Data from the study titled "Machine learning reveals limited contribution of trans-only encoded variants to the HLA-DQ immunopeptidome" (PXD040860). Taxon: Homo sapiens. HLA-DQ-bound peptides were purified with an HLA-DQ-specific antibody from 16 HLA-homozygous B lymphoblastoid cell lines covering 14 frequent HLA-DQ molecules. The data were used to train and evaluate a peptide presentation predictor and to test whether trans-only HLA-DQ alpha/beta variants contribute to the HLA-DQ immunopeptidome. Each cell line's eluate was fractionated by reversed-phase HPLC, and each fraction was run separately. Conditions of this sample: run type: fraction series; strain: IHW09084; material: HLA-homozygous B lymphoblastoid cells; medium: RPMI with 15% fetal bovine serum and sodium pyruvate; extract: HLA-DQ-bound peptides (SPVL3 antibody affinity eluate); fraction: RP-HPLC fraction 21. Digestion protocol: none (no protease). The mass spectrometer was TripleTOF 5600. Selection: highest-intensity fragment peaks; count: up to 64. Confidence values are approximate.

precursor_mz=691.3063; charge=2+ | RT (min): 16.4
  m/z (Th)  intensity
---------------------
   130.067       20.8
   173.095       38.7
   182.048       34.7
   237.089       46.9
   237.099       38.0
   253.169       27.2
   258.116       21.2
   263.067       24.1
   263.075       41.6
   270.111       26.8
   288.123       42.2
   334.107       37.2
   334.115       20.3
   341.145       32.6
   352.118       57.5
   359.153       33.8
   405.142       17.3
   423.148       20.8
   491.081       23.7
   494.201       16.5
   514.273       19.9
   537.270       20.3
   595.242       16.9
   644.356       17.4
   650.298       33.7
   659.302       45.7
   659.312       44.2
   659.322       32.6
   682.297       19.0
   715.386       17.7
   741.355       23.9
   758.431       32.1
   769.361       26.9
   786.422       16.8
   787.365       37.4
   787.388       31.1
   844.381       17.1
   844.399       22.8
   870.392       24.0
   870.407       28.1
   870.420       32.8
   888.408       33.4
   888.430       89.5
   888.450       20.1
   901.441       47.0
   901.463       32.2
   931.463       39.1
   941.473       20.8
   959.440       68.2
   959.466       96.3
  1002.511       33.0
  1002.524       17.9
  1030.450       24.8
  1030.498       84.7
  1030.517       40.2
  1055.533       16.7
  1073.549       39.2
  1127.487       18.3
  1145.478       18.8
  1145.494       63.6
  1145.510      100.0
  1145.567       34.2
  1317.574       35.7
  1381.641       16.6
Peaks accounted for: 237.089 y2 | 352.118 y3 | 423.148 y4 | 494.201 y5 | 595.242 y6 | 787.365 b6 | 888.430 b7 | 959.466 b8 | 1030.498 b9 | 1145.510 b10 | 334.107 y3-H2O | 405.142 y4-H2O | 769.361 b6-H2O | 870.407 b7-H2O | 931.463 a8 | 659.312 parent-CH4SO++ | 682.297 parent-H2O++
Best candidate: EDLRSWTAADM[+15.9949]A
Reliability: 90%
PTMs: oxidation on M11; Elemental formula: C57H88N16O22S; Precursor error: +0.0 ppm; Explained intensity: 36%; Cleavages seen: 5 of 11; Order not shown by the fragments: E1-W6, M11-A12